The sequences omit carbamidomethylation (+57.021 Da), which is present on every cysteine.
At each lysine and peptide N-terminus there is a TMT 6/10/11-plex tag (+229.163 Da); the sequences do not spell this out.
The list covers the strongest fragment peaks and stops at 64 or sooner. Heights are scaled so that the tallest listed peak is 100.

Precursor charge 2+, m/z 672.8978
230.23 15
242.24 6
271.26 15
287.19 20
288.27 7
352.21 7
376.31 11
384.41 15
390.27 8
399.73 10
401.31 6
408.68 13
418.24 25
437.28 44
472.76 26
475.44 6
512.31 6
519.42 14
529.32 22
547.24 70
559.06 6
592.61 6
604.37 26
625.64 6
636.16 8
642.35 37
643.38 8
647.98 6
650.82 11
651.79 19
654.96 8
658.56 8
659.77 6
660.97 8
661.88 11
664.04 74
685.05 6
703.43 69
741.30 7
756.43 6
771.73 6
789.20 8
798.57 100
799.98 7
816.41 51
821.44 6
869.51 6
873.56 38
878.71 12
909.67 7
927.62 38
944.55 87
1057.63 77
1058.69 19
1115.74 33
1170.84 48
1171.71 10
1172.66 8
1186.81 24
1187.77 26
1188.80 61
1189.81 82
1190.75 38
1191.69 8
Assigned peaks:
y(2)	288.27
y(3)	401.31
y(6)	642.35
y(8)	798.57
y(8)^2	399.73
y(9)	927.62
y(10)	1058.69
b(1)	287.19
b(2)	418.24
b(3)	547.24
b(4)	604.37
b(5)	703.43
b(6)	816.41
b(7)	873.56
b(8)	944.55
b(9)	1057.63
b(10)	1170.84
y(2)-17	271.26
y(5)-17	512.31
y(9)-18	909.67
a(2)	390.27
a(3)	519.42
b(3)-18 or y(5)	529.32
prec-18^2	664.04
y(6) isotope	643.38
b(10) isotope	1171.71
What it could be:
* GMEGVIGALLR, probability 99%
Calculated monoisotopic mass: 1343.7798 Da | Share of listed intensity explained: 60% | Backbone bonds with an ion: 10 of 10 | From protein: BRCT domain-containing protein (PAPYR_730, A0ABQ8UUB9) | Location: 1420-1430 | Protein's organism: Paratrimastix pyriformis

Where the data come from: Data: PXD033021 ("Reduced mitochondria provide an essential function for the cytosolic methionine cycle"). Species sampled: Paratrimastix pyriformis. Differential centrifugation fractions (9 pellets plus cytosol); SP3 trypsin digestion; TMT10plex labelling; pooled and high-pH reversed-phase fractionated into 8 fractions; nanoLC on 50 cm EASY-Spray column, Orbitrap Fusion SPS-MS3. Sample conditions: material: cells; tmt channels: differential centrifugation subcellular fractions (LOPIT). Cleavage enzyme: trypsin. Measured on Orbitrap Fusion (CID). Low-resolution MS/MS; allow 0.5 m/z on fragment masses.